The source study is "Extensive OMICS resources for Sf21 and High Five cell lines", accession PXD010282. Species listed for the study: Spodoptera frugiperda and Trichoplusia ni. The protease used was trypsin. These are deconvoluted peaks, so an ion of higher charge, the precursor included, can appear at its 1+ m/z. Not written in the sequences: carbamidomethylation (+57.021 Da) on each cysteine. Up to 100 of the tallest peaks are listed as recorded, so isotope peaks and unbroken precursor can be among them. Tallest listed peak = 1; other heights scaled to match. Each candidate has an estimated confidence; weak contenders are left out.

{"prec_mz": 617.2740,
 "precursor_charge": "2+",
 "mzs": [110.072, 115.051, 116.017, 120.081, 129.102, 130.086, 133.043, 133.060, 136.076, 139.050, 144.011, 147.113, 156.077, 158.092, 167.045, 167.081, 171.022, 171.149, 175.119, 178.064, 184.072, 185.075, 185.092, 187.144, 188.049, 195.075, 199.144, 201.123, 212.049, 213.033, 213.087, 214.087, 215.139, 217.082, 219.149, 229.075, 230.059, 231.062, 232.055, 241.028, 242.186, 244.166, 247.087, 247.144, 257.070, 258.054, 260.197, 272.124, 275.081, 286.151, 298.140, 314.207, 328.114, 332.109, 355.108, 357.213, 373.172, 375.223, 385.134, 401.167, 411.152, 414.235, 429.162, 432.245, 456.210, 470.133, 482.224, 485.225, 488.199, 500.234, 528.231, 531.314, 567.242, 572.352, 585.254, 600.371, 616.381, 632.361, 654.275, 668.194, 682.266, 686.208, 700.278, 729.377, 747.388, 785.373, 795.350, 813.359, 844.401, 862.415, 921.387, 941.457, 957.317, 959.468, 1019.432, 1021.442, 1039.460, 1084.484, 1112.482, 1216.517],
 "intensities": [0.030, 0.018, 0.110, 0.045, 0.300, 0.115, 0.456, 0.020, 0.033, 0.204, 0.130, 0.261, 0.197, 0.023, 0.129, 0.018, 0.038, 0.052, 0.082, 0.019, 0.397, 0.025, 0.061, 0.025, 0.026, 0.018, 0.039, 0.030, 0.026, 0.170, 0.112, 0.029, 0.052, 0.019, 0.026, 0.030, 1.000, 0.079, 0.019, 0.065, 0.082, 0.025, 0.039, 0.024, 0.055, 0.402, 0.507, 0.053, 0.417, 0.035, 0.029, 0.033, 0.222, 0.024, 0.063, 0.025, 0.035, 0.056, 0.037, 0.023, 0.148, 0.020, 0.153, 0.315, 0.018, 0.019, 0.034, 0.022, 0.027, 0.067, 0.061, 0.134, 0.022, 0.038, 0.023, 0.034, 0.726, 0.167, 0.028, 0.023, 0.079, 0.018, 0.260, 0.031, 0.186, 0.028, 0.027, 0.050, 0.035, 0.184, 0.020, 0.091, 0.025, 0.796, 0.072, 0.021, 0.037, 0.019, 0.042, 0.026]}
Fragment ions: 147.113 = y1 | 260.197 = y2 | 375.223 = y3 | 432.245 = y4 | 531.314 = y5 | 632.361 = y6 | 747.388 = y7 | 862.415 = y8 | 959.468 = y9 | 275.081 = b2 | 129.102 = y1-H2O | 130.086 = y1-NH3 | 242.186 = y2-H2O | 357.213 = y3-H2O | 414.235 = y4-H2O | 729.377 = y7-H2O | 844.401 = y8-H2O | 941.457 = y9-H2O | 257.070 = b2-H2O | 258.054 = b2-NH3 | 355.108 = b3-NH3 | 470.133 = b4-NH3 | 686.208 = b6-NH3 | 957.317 = b9-NH3 | 133.043 = a1 | 247.087 = a2 | 185.092 = int. PD-CO | 201.123 = int. TV | 213.087 = int. PD | 217.082 = int. DT | 231.062 = int. DD | 272.124 = int. VGD | 328.114 = int. PDD | 332.109 = int. DDT | 373.172 = int. DTVG | 429.162 = int. PDDT | 528.231 = int. PDDTV | 585.254 = int. PDDTVG
Peptide: CNPDDTVGDLK
Estimated probability: 0.99
Mods: only the fixed ones
Elemental formula: C49H80N14O21S
Monoisotopic mass: 1232.5343 Da
Matched intensity: 52%
Backbone bonds with an ion: 9 of 10
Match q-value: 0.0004